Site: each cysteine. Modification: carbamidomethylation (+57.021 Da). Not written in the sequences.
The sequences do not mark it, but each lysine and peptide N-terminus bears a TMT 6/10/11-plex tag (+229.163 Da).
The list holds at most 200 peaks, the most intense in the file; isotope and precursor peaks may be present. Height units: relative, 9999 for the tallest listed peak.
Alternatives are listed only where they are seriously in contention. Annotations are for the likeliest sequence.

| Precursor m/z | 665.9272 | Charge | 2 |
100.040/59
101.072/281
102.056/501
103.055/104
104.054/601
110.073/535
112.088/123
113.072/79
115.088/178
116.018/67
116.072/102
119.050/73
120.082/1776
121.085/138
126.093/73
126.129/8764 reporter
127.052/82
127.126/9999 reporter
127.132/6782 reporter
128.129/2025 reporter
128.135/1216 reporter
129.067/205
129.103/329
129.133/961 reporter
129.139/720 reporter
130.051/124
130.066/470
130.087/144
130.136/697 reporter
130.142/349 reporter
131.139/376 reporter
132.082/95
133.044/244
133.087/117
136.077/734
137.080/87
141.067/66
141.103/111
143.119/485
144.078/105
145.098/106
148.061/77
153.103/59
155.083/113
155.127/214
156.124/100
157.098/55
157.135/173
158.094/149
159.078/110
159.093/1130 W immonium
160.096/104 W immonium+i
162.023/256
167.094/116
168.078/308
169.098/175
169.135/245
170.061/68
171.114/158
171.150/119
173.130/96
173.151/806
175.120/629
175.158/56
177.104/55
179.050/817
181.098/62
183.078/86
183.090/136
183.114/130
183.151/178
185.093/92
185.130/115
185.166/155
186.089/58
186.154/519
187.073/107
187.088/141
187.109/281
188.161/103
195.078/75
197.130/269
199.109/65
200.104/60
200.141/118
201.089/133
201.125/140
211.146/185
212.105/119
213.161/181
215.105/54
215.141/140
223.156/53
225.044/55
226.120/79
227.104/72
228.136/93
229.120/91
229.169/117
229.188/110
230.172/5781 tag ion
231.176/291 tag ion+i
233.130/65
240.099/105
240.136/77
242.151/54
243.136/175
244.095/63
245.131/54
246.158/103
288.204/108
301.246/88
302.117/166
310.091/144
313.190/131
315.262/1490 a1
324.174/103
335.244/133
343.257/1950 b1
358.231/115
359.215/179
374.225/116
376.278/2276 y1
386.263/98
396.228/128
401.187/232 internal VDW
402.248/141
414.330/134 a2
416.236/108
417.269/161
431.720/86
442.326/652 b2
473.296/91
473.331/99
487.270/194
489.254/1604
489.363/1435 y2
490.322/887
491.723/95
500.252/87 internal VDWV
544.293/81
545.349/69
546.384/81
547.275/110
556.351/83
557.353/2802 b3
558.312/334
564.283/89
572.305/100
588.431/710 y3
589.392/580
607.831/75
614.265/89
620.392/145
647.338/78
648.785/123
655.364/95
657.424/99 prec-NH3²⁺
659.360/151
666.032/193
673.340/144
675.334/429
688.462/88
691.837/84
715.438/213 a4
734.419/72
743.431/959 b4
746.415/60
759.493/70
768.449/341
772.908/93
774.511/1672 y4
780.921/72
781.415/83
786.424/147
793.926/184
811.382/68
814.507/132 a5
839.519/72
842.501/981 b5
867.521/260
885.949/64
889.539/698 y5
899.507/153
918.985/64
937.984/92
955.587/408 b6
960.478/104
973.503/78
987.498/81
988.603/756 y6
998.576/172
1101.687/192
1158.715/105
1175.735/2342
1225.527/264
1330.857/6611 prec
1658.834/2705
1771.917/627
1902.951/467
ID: IVDWVLK
Certainty: 99%
Calculated mass: 1329.8426 Da
Share of listed intensity explained: 64%
Backbone bonds with an ion: 6 of 6
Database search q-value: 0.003
Organism: Cupriavidus necator
Residues the ladder does not order: none

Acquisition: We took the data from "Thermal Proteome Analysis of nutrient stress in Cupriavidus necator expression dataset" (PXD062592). The origin of the sample is Cupriavidus necator H16. Sample conditions: strain: H16; material: cells. Digest: trypsin. Instrument = Q Exactive. The peak lists were processed by MaxQuant, which moves fragments of known charge to their 1+ m/z.